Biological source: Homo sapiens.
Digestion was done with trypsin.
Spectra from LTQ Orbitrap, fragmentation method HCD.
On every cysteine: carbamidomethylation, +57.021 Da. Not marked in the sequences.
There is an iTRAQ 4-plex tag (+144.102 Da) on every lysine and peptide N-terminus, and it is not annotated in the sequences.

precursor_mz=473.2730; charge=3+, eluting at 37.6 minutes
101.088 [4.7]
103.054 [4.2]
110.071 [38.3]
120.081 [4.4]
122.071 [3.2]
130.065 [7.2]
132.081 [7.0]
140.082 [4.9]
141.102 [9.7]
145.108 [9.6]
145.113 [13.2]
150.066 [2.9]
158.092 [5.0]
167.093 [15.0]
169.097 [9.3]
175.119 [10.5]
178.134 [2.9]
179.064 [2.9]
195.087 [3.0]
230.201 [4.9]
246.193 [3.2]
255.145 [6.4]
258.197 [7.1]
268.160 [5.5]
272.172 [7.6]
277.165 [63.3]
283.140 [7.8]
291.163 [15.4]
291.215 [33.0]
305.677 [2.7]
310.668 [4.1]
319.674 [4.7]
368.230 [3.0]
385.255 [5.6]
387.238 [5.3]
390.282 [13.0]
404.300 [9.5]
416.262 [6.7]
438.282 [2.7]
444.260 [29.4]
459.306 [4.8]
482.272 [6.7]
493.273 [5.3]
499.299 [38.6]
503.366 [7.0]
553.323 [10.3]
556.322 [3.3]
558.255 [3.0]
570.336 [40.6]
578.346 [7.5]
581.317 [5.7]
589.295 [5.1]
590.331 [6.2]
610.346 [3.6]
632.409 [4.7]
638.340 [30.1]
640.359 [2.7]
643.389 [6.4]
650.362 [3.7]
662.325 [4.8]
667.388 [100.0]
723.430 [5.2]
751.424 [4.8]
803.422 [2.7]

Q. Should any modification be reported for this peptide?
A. No, there is none to report.

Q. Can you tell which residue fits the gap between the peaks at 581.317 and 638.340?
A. Between the peaks lies a gap of 57.023, matching glycine (G), for which the residue mass is 57.021.

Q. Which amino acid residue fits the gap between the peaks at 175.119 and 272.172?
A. The gap is 97.053, which matches proline (P), residue mass 97.053.

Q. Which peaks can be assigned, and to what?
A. {"110.071": "immonium H", "141.102": "int PA-CO", "145.108": "tag ion", "158.092": "y1-NH3", "167.093": "int GH-CO", "169.097": "int PA", "175.119": "y1", "195.087": "int GH", "230.201": "a1", "255.145": "y2-NH3", "258.197": "b1", "272.172": "y2", "283.140": "int PAN", "291.163": "b4 2+", "310.668": "b5-H2O 2+", "319.674": "b5 2+", "368.230": "y3-NH3", "385.255": "y3", "387.238": "b2", "416.262": "a3", "444.260": "b3", "482.272": "y4-NH3", "499.299": "y4", "553.323": "a4", "570.336": "y5", "581.317": "b4", "610.346": "a5", "638.340": "b5", "650.362": "y6-NH3", "667.388": "y6", "723.430": "a6", "751.424": "b6"}

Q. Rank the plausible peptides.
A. LEGHGLPANLPR (99%)

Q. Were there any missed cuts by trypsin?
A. It has none.

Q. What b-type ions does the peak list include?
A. b1, b2, b3, b4, b5 and b6.

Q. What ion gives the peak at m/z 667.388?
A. m/z 667.388 is identified as y6, representing the last 6 residues (PANLPR), charge 1+.

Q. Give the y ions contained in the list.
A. y1, y2, y3, y4, y5 and y6.